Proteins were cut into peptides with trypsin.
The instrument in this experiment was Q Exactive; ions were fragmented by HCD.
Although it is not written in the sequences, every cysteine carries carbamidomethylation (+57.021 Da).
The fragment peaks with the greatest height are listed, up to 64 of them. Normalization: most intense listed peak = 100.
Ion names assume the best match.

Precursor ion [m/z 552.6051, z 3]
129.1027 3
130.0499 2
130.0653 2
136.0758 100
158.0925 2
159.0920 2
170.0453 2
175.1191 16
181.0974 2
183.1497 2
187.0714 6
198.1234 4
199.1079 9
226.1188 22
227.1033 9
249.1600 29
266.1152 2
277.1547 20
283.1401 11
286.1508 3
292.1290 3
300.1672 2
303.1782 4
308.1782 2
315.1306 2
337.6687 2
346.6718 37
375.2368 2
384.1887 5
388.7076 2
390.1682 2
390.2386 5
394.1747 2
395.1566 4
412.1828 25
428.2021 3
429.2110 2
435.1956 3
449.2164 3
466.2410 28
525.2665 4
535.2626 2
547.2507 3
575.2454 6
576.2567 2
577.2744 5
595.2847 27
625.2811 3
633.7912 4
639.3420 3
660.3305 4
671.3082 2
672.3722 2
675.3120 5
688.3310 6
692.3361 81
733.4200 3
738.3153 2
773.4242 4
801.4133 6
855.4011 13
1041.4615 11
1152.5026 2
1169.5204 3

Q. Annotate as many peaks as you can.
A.
y_1+ +R	175.1191
y_2+ +Q	303.1782
y_3+ +Y	466.2410
y_4+ +E	595.2847
y_5+ +P	692.3361
y_5++	346.6718
y_6+ +Y	855.4011
y_6++	428.2021
y_8+ +GE	1041.4615
y_9+ +Q	1169.5204
y_10++ +P	633.7912
b_2+ +YI	277.1547
b_3+ +L	390.2386
b_6+ +PQG	672.3722
b_7+ +E	801.4133
y_1-NH3+	158.0925
y_2-NH3+	286.1508
y_3-NH3+	449.2164
y_4-H2O+	577.2744
y_5-NH3+	675.3120
y_5-H2O++	337.6687
y_9-NH3+	1152.5026
y_9-H2O++	576.2567
y_10-NH3++	625.2811
a_2+	249.1600
a_7+	773.4242
GE internal	187.0714
PQ-CO internal	198.1234
PE-CO internal	199.1079
PQ internal	226.1188
PE internal	227.1033
PQG internal	283.1401
YQ internal	292.1290
QGE internal	315.1306
EYP internal	390.1682
PQGE internal	412.1828
PQGEY internal	575.2454
imm Y	136.0758

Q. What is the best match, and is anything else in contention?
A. YILPQGEYPEYQR 99%

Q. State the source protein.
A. Gamma-crystallin S (CRYGS, P22914), residues 60 to 72.

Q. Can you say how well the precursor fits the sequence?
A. The mass error is -3.4 ppm, as the calculated m/z is 552.6070.

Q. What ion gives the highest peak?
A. The peak at m/z 136.0758 is the ion imm Y, which here means the immonium ion of tyrosine.